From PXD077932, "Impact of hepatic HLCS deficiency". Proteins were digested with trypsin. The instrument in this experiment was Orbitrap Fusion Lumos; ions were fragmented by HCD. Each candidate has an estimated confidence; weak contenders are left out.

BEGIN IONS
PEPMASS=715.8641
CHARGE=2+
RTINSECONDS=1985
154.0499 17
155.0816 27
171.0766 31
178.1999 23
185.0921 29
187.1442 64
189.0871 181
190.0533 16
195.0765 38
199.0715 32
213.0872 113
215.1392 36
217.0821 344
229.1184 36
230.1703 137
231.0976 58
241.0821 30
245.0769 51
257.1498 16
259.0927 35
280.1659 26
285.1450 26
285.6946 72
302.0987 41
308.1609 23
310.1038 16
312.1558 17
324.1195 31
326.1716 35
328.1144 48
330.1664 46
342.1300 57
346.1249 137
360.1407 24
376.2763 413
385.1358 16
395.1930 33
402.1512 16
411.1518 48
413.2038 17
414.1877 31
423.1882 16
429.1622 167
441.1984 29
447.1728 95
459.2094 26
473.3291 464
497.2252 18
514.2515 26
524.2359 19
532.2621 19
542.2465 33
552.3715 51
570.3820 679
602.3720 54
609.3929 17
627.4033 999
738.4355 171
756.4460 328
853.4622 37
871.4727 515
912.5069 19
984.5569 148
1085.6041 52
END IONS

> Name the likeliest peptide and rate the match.
SEETLDEGPPK(+229.16) - almost certain

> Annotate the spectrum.
155.0816 is GP internal, 187.1442 is TL-CO internal, 189.0871 is a2+, 199.0715 is b2-H2O+, 213.0872 is ET-H2O internal, 215.1392 is TL internal, 217.0821 is b2+, 229.1184 is LD internal, 230.1703 is intact tag, 231.0976 is ET internal, 241.0821 is EE-H2O internal, 245.0769 is DE internal, 259.0927 is EE internal, 302.0987 is DEG internal, 312.1558 is TLD-H2O internal, 328.1144 is b3-H2O+, 330.1664 is TLD internal, 342.1300 is EET-H2O internal, 346.1249 is b3+, 360.1407 is EET internal, 376.2763 is y1+, 429.1622 is b4-H2O+, 447.1728 is b4+, 459.2094 is ETLD internal, 473.3291 is y2+, 542.2465 is b5-H2O+, 552.3715 is y3-H2O+, 570.3820 is y3+, 609.3929 is y4-H2O+, 627.4033 is y4+, 738.4355 is y5-H2O+, 756.4460 is y5+, 853.4622 is y6-H2O+, 871.4727 is y6+, 984.5569 is y7+, 1085.6041 is y8+

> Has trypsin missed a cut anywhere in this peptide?
Zero.

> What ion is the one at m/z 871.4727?
Peak at m/z 871.4727, assigned y6+: the last 6 residues (DEGPPK), charge 1+.

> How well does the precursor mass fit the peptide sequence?
We calculate m/z 715.8642, so the error is -0.2 ppm.